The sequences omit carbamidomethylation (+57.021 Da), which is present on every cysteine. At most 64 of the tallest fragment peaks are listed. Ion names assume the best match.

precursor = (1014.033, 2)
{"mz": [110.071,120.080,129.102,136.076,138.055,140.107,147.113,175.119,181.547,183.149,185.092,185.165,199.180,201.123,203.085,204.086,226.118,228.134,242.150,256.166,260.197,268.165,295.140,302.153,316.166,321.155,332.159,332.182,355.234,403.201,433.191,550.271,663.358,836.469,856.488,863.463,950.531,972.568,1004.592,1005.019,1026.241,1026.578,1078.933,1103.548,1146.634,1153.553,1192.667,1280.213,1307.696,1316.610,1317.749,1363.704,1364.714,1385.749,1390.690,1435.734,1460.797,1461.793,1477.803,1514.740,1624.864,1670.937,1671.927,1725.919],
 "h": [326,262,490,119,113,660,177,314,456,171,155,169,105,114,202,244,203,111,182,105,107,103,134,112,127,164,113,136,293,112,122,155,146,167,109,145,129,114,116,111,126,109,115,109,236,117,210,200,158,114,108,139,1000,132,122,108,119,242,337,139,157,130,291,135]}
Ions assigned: 120.080 = imm(F) | 175.119 = y1 | 203.085 = b2 | 302.153 = b3 | 403.201 = b4 | 550.271 = b5 | 663.358 = b6 | 863.463 = y15++ | 1004.592 = y8 | 1192.667 = y10 | 1307.696 = y11 | 1364.714 = y12 | 1477.803 = y13 | 1624.864 = y14 | 1725.919 = y15
Peptide: MAVTFIGN[Deamidated]STAIQELFKR
Assignment confidence: very high
Chemical formula: C91H147N23O27S
Bond coverage: 9 of 17
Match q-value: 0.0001
Protein: Tubulin beta chain (TUBB, P07437)
Protein's organism: Homo sapiens

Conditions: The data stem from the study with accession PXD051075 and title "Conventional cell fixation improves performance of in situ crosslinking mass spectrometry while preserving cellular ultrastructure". Species in the dataset: Escherichia coli and Homo sapiens. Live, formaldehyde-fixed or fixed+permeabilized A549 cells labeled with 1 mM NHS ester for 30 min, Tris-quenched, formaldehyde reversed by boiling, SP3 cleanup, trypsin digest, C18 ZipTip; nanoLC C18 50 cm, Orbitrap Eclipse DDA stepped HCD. Sample conditions: strain: A549; material: cells; treatment: 4% formaldehyde fixation; dose: 1 mM labeling reagent; time: 30 min labeling; medium: Ham's F-12K with 10% FBS. The protein sample was treated with trypsin for digestion. For these measurements the instrument was Orbitrap Eclipse and fragmentation was done by HCD.